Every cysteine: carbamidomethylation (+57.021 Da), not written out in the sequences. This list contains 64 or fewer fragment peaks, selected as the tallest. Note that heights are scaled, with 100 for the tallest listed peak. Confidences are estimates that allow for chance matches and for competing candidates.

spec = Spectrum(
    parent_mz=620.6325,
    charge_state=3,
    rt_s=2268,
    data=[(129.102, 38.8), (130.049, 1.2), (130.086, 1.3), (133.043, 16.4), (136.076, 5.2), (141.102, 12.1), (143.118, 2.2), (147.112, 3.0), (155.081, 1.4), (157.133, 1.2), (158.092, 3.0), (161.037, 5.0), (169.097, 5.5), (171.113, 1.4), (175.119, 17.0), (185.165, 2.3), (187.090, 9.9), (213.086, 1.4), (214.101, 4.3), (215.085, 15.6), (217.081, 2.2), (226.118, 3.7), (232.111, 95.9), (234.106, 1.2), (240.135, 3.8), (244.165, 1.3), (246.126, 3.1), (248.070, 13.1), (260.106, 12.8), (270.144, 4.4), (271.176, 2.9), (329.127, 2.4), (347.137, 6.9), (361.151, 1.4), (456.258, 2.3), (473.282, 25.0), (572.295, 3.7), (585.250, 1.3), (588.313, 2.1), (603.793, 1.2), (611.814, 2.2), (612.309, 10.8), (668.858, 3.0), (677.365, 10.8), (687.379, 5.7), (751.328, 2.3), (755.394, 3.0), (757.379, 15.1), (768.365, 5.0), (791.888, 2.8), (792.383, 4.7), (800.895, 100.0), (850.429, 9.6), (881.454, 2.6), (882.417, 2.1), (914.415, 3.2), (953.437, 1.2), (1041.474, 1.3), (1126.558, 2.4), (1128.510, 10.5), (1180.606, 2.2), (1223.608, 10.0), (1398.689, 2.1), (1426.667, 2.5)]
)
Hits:
1. CVSCLPGQRDVDNALR | 99%
Modifications: only the fixed ones; Formula: C74H126N26O26S2; Theoretical neutral mass: 1858.8778 Da; Error: -1.1 ppm; Explained intensity: 69%; From protein: Talin-1 (TLN1, Q9Y490); Observed mass: 1858.876 Da
Annotated peaks: 175.119 is y1, 473.282 is y4, 588.313 is y5, 687.379 is y6, 572.295 is y10 2+, 677.365 is y12 2+, 757.379 is y13 2+, 800.895 is y14 2+, 850.429 is y15 2+, 260.106 is b2, 347.137 is b3, 751.328 is b13 2+, 158.092 is y1-NH3, 271.176 is y2-NH3, 456.258 is y4-NH3, 1126.558 is y10-NH3, 1223.608 is y11-NH3, 611.814 is y11-H2O 2+, 612.309 is y11-NH3 2+, 791.888 is y14-H2O 2+, 792.383 is y14-NH3 2+, 329.127 is b3-H2O, 133.043 is a1, 232.111 is a2, 155.081 is PG internal, 248.070 is SC internal, 361.151 is SCL internal

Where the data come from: Sample source (organism): Homo sapiens. Sample conditions: clinical group: rheumatoid arthritis; material: CD14+ monocytes; method: LC-MS/MS Q Exactive. The digest was prepared with trypsin. Fragmentation technique: HCD.